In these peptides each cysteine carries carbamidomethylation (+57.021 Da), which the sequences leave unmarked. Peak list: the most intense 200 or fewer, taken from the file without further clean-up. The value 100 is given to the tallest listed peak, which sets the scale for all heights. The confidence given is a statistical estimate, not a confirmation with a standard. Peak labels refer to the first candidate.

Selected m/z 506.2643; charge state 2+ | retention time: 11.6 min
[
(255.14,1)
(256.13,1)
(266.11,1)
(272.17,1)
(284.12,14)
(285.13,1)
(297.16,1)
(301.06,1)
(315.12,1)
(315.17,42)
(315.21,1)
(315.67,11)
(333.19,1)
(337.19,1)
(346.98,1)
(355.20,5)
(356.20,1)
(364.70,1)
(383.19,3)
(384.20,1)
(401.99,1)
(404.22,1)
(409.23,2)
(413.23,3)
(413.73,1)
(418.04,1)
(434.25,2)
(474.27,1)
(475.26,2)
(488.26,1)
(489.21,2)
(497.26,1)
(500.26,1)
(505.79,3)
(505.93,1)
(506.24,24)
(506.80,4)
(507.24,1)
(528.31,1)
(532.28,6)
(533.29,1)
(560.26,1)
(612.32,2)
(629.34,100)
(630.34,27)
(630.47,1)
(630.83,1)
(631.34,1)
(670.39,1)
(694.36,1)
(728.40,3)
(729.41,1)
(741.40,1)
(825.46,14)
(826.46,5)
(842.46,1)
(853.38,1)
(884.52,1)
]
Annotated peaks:
333.19: y3 +TGR
404.22: y4 +A
475.26: y5 +A
532.28: y6 +G
629.34: y7 +P
315.17: y7++
728.40: y8 +V
364.70: y8++
825.46: y9 +P
413.23: y9++
284.12: b3 +GEP
383.19: b4 +V
612.32: y7-NH3
356.20: y8-NH3++
266.11: b3-H2O
256.13: a3
355.20: a4
497.26: precursor-H2O++
297.16: PGAA internal
285.13: b3 isotope
315.67: y7++ isotope
384.20: b4 isotope
413.73: y9++ isotope
533.29: y6 isotope
630.34: y7 isotope
631.34: y7 2nd isotope
729.41: y8 isotope
826.46: y9 isotope
Leading candidate: GEPVPGAATGR
Assignment confidence: 0.99
Close rivals: none
Mods: none; Formula: C42H70N14O15; Theoretical neutral mass: 1010.5145 Da; Bonds covered: 7 of 10; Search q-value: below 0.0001; Source protein: Polyketide synthase (MXAN_4528, Q1D3S7); Precursor neutral mass: 1010.514 Da

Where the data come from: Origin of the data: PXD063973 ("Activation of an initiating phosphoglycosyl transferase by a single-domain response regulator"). Material from Myxococcus xanthus DK 1622 was analysed. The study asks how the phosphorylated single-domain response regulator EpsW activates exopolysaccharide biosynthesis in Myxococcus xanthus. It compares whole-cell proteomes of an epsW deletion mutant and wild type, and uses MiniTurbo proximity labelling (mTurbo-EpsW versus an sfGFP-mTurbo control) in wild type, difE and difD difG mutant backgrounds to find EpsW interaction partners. The sample: strain: DK1622 background; material: cells. Proteolytic enzyme: trypsin. MS instrument: Orbitrap Exploris 480 | fragmentation: HCD.